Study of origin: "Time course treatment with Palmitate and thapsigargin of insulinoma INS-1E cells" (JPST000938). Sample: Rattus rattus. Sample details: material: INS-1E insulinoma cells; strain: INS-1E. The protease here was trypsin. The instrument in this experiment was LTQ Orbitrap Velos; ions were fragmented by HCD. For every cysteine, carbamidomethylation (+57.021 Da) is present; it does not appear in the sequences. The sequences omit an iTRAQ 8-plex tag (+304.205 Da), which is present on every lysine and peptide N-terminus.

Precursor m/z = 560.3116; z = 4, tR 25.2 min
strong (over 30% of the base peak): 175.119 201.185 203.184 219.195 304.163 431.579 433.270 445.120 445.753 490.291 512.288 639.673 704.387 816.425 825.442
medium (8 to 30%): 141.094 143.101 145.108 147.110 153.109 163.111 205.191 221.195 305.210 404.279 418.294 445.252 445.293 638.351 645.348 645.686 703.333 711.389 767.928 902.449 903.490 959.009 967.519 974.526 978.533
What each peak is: 175.119 y1; 304.163 y2; 431.579 y8^3+; 711.389 y9^2+; 767.928 y10^2+; 512.288 y10^3+; 825.442 y11^2+; 433.270 b1; 490.291 b2; 704.387 b4; 645.686 b12^3+; 638.351 y8-NH3^2+; 816.425 y11-H2O^2+; 305.210 tag ion
Peptide call: QGVDIEAARKEEER (0.99)
Elemental formula: C80[13C]14H160N28[15N]2O32; Calculated mass: 2237.2225 Da; Precursor error: -2.3 ppm; Intensity explained: 53%; Cleavages seen: 8 of 13; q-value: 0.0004; Neutral mass: 2237.217 Da